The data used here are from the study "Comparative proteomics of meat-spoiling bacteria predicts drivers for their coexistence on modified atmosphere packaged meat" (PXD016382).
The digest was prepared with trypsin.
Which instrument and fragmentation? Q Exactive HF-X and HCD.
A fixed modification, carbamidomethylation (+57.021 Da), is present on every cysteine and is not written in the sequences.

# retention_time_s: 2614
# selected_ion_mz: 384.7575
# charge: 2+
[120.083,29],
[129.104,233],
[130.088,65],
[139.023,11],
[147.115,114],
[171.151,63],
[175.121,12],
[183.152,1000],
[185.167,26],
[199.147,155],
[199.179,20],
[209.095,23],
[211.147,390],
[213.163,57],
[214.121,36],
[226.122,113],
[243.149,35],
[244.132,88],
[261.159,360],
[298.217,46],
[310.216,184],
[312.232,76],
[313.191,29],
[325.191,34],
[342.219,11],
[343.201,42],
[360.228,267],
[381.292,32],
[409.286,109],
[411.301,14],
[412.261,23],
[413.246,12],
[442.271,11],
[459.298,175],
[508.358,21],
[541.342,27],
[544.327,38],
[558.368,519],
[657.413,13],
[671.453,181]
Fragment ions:
mz,ion
147.115,y_1 +K
261.159,y_2 +N
360.228,y_3 +V
459.298,y_4 +V
558.368,y_5 +V
671.453,y_6 +I
211.147,b_2 +PI
310.216,b_3 +V
409.286,b_4 +V
508.358,b_5 +V
129.104,y_1-H2O
130.088,y_1-NH3
243.149,y_2-H2O
244.132,y_2-NH3
342.219,y_3-H2O
343.201,y_3-NH3
442.271,y_4-NH3
541.342,y_5-NH3
183.152,a_2
381.292,a_4
171.151,internal VV-CO
185.167,internal IV-CO
199.147,internal VV
213.163,internal IV
214.121,internal VN
298.217,internal VVV
312.232,internal IVV
313.191,internal VVN
411.301,internal IVVV
412.261,internal VVVN
Proposed sequence: PIVVVNK
Probability correct: 99%
Elemental formula: C36H65N9O9; Theoretical neutral mass: 767.4905 Da; Matched intensity: 94%; Backbone bonds with an ion: 6 of 6; Precursor neutral mass: 767.500 Da; Peptide ends: one end was not made by the enzyme; Stretches of unproven order: none